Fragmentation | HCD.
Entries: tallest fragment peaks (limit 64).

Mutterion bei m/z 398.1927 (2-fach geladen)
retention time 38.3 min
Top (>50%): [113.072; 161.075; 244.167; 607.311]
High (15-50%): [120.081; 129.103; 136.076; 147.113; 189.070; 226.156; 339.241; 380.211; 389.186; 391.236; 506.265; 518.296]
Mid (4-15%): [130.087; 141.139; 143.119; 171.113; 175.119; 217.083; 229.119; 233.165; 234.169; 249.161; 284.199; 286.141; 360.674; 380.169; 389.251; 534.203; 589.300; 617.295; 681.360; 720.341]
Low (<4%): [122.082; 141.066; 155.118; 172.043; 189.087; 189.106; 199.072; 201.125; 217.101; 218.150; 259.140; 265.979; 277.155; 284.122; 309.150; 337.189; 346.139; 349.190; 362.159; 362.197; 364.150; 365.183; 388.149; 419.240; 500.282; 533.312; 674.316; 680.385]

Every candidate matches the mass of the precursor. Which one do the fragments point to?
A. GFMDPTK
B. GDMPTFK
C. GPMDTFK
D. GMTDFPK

Choose D, GMTDFPK.

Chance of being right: 99%
Labelled peaks: 120.081 imm F; 129.103 y1-H2O; 130.087 y1-NH3; 147.113 y1; 161.075 a2; 189.070 b2; 189.087 int(TD-CO); 199.072 int(TD-H2O); 217.083 int(TD); 226.156 y2-H2O; 244.167 y2; 346.139 int(TDF-H2O); 360.674 y6-H2O++; 364.150 int(TDF); 389.186 precursor-H2O++; 391.236 y3; 506.265 y4; 534.203 b5-H2O; 589.300 y5-H2O; 607.311 y5; 720.341 y6-H2O